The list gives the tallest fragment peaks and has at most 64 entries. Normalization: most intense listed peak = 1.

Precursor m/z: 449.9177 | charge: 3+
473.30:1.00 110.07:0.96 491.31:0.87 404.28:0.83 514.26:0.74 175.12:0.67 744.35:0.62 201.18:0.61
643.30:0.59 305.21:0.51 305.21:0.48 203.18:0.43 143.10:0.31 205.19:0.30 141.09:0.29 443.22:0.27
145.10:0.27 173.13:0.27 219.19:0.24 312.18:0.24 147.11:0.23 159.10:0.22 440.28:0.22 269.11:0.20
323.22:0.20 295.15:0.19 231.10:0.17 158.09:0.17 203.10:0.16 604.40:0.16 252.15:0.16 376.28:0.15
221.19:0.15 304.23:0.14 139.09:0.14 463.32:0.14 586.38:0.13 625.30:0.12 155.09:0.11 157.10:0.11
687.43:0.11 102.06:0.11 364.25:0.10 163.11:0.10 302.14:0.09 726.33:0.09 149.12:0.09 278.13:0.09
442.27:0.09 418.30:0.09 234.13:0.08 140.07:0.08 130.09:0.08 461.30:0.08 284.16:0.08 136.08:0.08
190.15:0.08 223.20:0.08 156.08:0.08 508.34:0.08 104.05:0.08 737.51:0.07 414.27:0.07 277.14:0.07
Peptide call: [iTRAQ8plex]-VSITEAMHR (0.99)
Chemical formula: C50[13C]7H98N17[15N]O17S
Mass error: +2.2 ppm
Bonds covered: 8 of 8
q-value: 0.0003
From protein: Plectin (PLEC, Q15149)
Location: 4429-4437
Observed mass: 1346.731 Da
Residues whose order the peaks leave open: none
Assigned peaks: 102.06: imm E, 104.05: imm M, 110.07: imm H, 158.09: y1-17, 175.12: y1, 203.10: int(TE-28), 231.10: int(TE), 269.11: int(MH), 295.15: y2-17, 302.14: int(TEA), 305.21: cleaved tag, 312.18: y2, 376.28: a1, 404.28: b1, 443.22: y3, 463.32: a2, 473.30: b2-18, 491.31: b2, 514.26: y4, 586.38: b3-18, 604.40: b3, 625.30: y5-18, 643.30: y5, 687.43: b4-18, 726.33: y6-18, 744.35: y6

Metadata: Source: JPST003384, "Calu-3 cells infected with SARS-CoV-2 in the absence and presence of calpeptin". Sample: Homo sapiens. The sample: strain: Calu-3; material: cells. Enzymatic digestion was performed using trypsin. Mass spectrometer: TripleTOF 5600.